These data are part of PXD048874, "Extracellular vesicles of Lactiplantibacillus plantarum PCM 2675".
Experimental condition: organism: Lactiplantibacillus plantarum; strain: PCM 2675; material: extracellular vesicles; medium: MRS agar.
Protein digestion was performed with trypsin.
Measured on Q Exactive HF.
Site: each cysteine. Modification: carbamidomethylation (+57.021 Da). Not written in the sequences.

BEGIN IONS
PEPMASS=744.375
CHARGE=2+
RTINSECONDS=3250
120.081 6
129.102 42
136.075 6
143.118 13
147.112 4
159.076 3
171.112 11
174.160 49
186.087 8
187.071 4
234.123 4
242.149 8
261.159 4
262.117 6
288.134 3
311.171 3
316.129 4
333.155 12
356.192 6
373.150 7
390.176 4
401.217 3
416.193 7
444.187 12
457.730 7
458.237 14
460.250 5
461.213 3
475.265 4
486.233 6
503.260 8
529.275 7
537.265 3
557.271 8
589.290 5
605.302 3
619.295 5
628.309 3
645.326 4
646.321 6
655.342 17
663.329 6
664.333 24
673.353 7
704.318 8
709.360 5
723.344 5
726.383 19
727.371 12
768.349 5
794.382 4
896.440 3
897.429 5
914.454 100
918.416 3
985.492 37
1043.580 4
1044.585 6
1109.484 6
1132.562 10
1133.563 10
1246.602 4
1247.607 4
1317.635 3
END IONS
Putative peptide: GIANFAPLDEQNAK (99%)
Molecular formula: C65H102N18O22 | Backbone bonds with an ion: 9 of 13 | Measured neutral mass: 1486.735 Da | Cleavage: one end was not made by the enzyme | Order not fixed by the main ion series: G1-I2, P7-L8, Q11-A13
Marked peaks:
120.081  immonium F
129.102  y1-H2O
143.118  a2
147.112  y1
171.112  b2
186.087  internal-AN
234.123  internal-NF-CO
242.149  b3
262.117  internal-NF
333.155  internal-ANF
356.192  b4
457.730  y8^2
460.250  y4
475.265  a5
486.233  b5-NH3
503.260  b5
557.271  b6-NH3
589.290  y5
704.318  y6
896.440  y8-H2O
897.429  y8-NH3
914.454  y8
985.492  y9
1132.562  y10
1133.563  y10 13C
1246.602  y11
1247.607  y11 13C
1317.635  y12